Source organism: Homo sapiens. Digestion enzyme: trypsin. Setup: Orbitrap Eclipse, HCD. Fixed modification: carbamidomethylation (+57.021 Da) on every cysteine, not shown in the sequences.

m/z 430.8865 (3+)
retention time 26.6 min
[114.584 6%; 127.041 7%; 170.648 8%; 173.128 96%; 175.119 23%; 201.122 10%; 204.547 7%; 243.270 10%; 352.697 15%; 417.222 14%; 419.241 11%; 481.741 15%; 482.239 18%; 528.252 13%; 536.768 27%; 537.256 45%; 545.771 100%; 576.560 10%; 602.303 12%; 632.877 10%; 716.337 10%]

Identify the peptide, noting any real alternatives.
1. SLQEEREMLR (confident)

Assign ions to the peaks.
{"173.13": "a2", "175.12": "y1", "201.12": "b2", "352.70": "y5(2+)", "417.22": "y6(2+)", "419.24": "y3", "481.74": "y7(2+)", "536.77": "y8-18(2+)", "537.26": "y8-17(2+)", "545.77": "y8(2+)", "602.30": "y9(2+)"}

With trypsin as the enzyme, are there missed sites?
The missed-cleavage count is 1, with no cut after R6.

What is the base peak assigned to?
The ion y8(2+) gives the peak at m/z 545.771; it corresponds to the last 8 residues (QEEREMLR), charge 2+.